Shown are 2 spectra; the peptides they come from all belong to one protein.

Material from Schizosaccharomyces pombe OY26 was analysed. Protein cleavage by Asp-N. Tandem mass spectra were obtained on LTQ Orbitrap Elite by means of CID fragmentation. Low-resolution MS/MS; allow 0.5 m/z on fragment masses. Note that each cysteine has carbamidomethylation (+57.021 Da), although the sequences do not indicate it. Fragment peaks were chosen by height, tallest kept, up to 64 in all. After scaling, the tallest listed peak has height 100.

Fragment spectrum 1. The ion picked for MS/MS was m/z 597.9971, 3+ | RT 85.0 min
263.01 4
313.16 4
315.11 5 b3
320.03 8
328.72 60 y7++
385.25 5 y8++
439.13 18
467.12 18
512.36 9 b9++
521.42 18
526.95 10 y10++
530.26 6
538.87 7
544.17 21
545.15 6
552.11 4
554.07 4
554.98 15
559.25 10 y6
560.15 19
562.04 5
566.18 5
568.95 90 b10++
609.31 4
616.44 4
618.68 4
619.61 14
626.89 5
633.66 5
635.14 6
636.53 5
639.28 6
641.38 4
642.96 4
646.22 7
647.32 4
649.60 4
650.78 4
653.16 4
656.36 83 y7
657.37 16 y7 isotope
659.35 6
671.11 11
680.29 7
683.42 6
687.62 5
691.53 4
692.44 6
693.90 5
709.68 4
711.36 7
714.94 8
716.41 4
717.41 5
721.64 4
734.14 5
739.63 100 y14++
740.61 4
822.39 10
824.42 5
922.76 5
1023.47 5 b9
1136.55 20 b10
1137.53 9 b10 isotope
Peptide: DAQPSKIPWLPGGKINA - 99%

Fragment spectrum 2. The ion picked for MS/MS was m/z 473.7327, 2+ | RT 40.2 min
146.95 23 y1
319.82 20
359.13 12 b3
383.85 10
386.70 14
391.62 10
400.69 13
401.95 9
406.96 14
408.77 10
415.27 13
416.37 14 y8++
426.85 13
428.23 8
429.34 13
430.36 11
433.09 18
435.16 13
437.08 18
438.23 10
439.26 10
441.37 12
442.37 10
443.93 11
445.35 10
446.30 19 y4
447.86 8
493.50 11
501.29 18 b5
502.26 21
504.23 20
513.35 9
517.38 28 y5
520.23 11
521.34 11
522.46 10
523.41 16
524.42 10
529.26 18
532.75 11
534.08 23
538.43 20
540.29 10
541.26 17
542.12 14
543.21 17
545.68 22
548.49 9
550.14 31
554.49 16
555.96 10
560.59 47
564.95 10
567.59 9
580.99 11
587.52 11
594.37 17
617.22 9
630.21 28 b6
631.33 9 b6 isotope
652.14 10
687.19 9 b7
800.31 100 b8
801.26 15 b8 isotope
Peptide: DSRAAEGLQ - 99%

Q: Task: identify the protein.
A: Ribosome assembly protein rrb1 (rrb1, Q9P783).

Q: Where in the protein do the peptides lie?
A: DAQPSKIPWLPGGKINA (67-83), DSRAAEGLQ (427-435).

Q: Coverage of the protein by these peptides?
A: 26 out of 480 residues (5%).